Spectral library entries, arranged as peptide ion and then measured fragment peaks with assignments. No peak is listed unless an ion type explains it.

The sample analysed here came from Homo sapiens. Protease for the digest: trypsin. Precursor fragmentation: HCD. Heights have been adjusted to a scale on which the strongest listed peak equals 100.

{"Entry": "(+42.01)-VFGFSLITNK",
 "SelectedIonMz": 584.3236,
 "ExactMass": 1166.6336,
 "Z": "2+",
 "mz_values": [114.091,120.080,129.102,130.085,147.112,173.128,177.102,201.123,205.097,215.138,216.098,244.128,271.144,274.118,289.154,292.128,314.205,328.165,330.180,345.176,346.176,348.190,362.203,405.213,458.262,465.250,475.286,493.244,552.278,562.266,580.276,588.371,657.395,675.407,822.471,861.481,862.470,879.492,1026.559],
 "intensity_values": [100,23,11,3,6,2,3,3,3,2,2,3,7,4,19,8,2,3,2,4,29,2,38,11,2,3,17,5,3,5,5,9,2,27,17,3,4,92,35],
 "ann": ["a1","imm. F","y1-H2O","y1-NH3","y1","int SL-CO","int FG-CO","int SL","int FG","int IT","int TN","y2-NH3","b2-H2O","int GFS-H2O","b2","int GFS","int SLI","b3-H2O","int FSL-H2O","y3-NH3","b3","int FSL","y3","int GFSL","y4-NH3","a4","y4","b4","a5","b5-H2O","b5","y5","y6-H2O","y6","y7","y8-H2O","y8-NH3","y8","y9"]}
P(correct): 99%